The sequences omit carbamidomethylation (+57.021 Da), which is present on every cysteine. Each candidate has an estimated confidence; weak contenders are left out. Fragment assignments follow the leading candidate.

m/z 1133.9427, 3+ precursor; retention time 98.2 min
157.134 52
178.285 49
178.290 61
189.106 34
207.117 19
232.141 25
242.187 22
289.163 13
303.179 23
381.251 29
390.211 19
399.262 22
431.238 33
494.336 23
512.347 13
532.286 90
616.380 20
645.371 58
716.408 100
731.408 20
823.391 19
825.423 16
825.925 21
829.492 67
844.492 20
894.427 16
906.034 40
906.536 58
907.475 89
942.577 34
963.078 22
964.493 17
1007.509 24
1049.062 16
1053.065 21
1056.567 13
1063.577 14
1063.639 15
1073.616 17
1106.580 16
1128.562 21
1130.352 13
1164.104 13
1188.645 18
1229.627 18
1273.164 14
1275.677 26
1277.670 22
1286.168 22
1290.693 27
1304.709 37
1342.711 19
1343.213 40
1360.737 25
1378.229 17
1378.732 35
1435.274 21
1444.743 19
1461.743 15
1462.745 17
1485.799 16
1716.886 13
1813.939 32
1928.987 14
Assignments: a2 = 157.134, y2 = 232.141, y3 = 303.179, b4-H2O = 381.251, b4 = 399.262, y4 = 431.238, b5-H2O = 494.336, b5 = 512.347, y5 = 532.286, y6 = 645.371, y7 = 716.408, y8 = 829.492, y9 = 942.577, y10 = 1073.616, b22(2+) = 1164.104, y11 = 1188.645, b23(2+) = 1229.627, y12 = 1275.677, b24(2+) = 1286.168, b12 = 1304.709, b25(2+) = 1342.711, b25(2+)+i = 1343.213, b26(2+) = 1378.229, b26(2+)+i = 1378.732, y27(2+) = 1444.743, y14 = 1461.743, y14+i = 1462.745
Hits:
- ALITLPE(me)NAHVMPPVVIEDASDMLLAITQAGR (prob. 25%)
- ALITLPENAHVMPPVVIE(me)DASDMLLAITQAGR (prob. 10%)
Localization is not certain.

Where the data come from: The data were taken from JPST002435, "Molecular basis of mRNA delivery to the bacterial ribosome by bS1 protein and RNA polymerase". Derived from Escherichia coli. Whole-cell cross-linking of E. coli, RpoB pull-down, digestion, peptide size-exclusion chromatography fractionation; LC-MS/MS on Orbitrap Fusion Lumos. Recorded for this sample: fraction: peptide SEC fraction 5. The proteins were cleaved with trypsin. Spectra were acquired by HCD fragmentation; the instrument was Orbitrap Fusion Lumos.